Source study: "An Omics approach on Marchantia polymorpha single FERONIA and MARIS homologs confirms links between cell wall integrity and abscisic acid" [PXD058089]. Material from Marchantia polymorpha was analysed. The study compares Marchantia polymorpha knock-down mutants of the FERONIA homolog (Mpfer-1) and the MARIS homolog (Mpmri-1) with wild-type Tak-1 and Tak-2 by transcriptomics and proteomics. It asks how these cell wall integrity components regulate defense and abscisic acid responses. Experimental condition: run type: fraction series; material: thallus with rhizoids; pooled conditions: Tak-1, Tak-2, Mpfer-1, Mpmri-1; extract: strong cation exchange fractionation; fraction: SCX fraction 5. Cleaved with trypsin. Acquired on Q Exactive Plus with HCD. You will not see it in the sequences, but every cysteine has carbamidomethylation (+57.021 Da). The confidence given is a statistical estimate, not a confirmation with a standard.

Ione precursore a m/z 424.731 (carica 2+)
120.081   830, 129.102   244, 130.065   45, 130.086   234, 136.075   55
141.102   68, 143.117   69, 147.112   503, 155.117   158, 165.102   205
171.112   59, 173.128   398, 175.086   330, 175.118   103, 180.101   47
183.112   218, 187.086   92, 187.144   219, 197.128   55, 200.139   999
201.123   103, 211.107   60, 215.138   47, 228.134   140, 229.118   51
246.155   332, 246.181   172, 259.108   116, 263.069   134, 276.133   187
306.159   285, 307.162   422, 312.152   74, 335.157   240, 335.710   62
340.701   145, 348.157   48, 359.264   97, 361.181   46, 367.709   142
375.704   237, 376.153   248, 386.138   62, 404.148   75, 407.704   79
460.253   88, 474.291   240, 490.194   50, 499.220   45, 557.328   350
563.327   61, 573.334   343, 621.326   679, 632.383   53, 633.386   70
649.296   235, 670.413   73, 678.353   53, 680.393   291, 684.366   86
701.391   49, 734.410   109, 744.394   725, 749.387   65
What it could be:
#1 NLM[Oxidation]DLVK (confidence 0.50)
#2 NIM[Oxidation]DLVK (confidence 0.50)
Neutral mass: 847.447 Da
Identified fragments (first sequence): {"y1-H2O": 129.102, "y1-NH3": 130.086, "y1": 147.112, "a2": 200.139, "b2-NH3": 211.107, "b2": 228.134, "y2": 246.181, "y6-CH4SO 2+": 335.710, "y3": 359.264, "y6 2+": 367.709, "internal LM[Oxidation]D": 376.153, "y4": 474.291, "b4": 490.194, "y5-CH4SO": 557.328, "y5": 621.326, "y6-CH4SO": 670.413, "y6": 734.410}